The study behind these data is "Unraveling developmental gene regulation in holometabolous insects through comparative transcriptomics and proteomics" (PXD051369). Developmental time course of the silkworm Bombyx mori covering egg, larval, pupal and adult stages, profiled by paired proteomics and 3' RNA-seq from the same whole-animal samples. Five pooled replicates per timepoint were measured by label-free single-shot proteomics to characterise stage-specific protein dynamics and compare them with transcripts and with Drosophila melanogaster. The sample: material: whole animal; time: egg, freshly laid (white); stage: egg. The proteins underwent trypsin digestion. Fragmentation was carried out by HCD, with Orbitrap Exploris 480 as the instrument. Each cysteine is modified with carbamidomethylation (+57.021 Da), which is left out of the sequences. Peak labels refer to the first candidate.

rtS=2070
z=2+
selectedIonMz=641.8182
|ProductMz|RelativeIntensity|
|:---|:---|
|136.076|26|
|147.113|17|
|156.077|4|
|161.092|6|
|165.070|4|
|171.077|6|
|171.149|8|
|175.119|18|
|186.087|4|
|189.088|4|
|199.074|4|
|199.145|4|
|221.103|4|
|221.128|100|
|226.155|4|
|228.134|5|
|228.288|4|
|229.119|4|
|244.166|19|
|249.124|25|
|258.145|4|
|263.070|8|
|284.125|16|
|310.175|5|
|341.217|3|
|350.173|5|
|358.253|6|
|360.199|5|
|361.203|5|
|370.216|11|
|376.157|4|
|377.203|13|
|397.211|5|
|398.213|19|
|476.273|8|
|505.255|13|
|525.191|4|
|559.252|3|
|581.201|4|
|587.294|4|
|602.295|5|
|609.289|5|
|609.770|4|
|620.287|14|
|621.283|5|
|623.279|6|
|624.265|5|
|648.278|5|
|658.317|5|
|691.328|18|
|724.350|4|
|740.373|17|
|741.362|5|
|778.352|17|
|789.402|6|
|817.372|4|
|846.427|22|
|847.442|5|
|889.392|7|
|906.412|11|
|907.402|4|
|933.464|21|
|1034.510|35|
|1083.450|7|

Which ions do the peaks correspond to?
147.113 = y1 | 161.092 = TS-CO internal | 171.077 = TS-H2O internal | 186.087 = GQ internal | 189.088 = TS internal | 221.128 = a2 | 228.134 = QV internal | 249.124 = b2 | 258.145 = y2-H2O | 350.173 = b3 | 377.203 = y3 | 476.273 = y4 | 587.294 = y5-NH3 | 789.402 = y7 | 846.427 = y8 | 889.392 = b9-NH3 | 933.464 = y9 | 1034.510 = y10

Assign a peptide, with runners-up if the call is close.
  TFTSGGQQVTEK [very strong, 99%]

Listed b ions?
b2 and b3.

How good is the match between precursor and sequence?
The theoretical value, m/z 641.8173, yields a relative error of +1.4 ppm.